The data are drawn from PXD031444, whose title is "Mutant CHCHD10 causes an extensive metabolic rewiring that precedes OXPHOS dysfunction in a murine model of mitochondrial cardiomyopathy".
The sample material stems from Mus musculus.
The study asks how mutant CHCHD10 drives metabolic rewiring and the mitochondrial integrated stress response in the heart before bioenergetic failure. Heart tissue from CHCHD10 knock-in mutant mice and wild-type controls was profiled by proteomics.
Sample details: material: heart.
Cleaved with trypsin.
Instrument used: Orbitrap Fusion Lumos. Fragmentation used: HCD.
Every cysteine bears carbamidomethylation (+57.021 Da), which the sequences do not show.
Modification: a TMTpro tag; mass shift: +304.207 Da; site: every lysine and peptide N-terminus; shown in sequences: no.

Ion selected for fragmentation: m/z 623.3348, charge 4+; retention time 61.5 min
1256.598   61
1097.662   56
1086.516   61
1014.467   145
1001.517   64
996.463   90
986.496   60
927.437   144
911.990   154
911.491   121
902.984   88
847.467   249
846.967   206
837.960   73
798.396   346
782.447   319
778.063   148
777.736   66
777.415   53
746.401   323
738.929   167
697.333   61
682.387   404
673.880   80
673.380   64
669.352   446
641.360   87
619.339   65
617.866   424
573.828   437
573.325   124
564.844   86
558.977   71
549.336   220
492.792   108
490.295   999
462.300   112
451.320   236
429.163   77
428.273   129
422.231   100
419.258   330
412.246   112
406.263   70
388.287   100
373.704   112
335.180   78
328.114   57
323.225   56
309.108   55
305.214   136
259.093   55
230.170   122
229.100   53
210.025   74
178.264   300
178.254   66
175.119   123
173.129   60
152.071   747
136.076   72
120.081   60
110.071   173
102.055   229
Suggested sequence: unidentified